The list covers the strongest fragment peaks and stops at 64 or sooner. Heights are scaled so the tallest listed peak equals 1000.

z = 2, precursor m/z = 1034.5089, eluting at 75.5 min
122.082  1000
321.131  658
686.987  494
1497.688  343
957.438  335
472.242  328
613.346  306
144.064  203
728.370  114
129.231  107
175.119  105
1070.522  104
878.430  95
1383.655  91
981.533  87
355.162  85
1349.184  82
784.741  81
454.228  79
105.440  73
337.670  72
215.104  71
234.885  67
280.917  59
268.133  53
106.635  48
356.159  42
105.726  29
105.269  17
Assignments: 175.119 = y1+ | 215.104 = b2+ | 454.228 = b5-H2O+ | 472.242 = b5+ | 613.346 = y4+ | 728.370 = y5+ | 957.438 = y7+ | 1070.522 = y8+ | 1383.655 = y11+ | 1497.688 = y12+
Candidates, best first:
1) VDVTGVNANQINDDYFKR - almost certain, 99%
Share of listed intensity explained: 36%
Bonds covered: 9 of 17
Measured neutral mass: 2067.003 Da
Residues whose order the peaks leave open: V1-D2, V3-G5, A8-Q10, N12-D13, Y15-K17

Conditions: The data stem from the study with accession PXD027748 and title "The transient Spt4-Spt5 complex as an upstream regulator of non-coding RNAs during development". The sample was sourced from Paramecium tetraurelia. Conditions of this sample: material: whole-cell extract; time: beginning of sexual cycle (meiosis); medium: WGP medium, then starved; extract: anti-FLAG immunoprecipitate. Digestion: trypsin. The mass spectrometer was Q Exactive.